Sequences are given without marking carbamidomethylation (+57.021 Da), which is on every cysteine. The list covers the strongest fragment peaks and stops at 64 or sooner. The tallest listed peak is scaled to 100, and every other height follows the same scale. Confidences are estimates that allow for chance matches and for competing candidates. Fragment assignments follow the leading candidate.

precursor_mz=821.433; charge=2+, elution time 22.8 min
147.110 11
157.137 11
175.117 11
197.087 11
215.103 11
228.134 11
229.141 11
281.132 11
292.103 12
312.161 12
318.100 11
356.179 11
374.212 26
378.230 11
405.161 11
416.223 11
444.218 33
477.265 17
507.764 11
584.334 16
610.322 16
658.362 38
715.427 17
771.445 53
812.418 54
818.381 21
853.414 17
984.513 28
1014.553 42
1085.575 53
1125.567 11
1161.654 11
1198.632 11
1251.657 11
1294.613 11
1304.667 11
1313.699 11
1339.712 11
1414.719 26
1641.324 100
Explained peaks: 175.12 y1 | 228.13 b2 | 312.16 b3-NH3 | 374.21 y3 | 507.76 y9^2 | 610.32 b6-H2O | 658.36 y6 | 771.45 y7 | 812.42 p-H2O^2 | 853.41 b8-H2O | 984.51 b9 | 1014.55 y9 | 1085.58 y10 | 1198.63 y11 | 1313.70 y12 | 1414.72 y13
Top candidate: INTDLANELGNLAQR
Match probability: 0.99
Alternatives: -
PTMs: none | Chemical formula: C68H116N22O25 | Bonds covered: 9 of 14 | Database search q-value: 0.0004 | Residues the ladder does not order: I1-N2, N7-E8, G10-L12, A13-Q14

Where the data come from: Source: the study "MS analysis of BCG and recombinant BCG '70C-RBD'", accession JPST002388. Experimental condition: organism: Mycobacterium bovis BCG; medium: Sauton medium; extract: SDS-PAGE gel band, in-gel trypsin digest. The enzyme used for digestion was trypsin. Note that the instrument was TripleTOF 5600.